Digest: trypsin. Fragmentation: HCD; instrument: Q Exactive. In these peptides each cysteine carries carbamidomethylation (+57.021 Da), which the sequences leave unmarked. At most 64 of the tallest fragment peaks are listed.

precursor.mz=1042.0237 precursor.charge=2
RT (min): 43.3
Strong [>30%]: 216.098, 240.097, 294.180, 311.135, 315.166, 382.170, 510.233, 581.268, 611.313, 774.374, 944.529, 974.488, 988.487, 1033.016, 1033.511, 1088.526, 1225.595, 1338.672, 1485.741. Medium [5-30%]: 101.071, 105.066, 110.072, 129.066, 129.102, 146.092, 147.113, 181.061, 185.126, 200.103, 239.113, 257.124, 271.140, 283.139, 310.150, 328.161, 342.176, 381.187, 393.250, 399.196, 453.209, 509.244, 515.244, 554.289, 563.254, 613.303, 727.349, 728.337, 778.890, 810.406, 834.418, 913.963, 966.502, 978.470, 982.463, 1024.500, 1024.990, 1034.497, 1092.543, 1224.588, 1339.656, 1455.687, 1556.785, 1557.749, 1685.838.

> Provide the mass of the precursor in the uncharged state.
The expression (m/z − 1.00728) × 2 evaluates to 2082.033 Da.

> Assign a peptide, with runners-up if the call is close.
QQAAQAFIHNSLYGPGTNR(+10) 99%

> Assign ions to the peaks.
{"185.126": "y1", "554.289": "y5", "611.313": "y6", "774.374": "y7", "974.488": "y9", "1088.526": "y10", "1225.595": "y11", "613.303": "y11++", "1338.672": "y12", "1485.741": "y13", "1556.785": "y14", "778.890": "y14++", "913.963": "y17++", "257.124": "b2", "328.161": "b3", "399.196": "b4", "834.418": "y15-NH3++", "239.113": "b2-H2O", "240.097": "b2-NH3", "310.150": "b3-H2O", "311.135": "b3-NH3", "381.187": "b4-H2O", "382.170": "b4-NH3", "509.244": "b5-H2O", "510.233": "b5-NH3", "581.268": "b6-NH3", "727.349": "b7-H2O", "728.337": "b7-NH3", "978.470": "b9-NH3", "1455.687": "b13-NH3", "101.071": "a1", "1033.016": "prec-H2O++", "1033.511": "prec-NH3++", "200.103": "int(QA)", "216.098": "int(TN)", "271.140": "int(QAA)", "315.166": "int(NSL)", "342.176": "int(AAQA)", "110.072": "immonium H"}

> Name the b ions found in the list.
b2, b3 and b4.

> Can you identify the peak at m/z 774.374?
m/z 774.374 is identified as y7, representing the last 7 residues (YGPGTNR), charge 1+.

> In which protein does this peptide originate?
U3 small nucleolar RNA-associated protein NOL7 (NOL7, Q9UMY1), residues 187 to 205.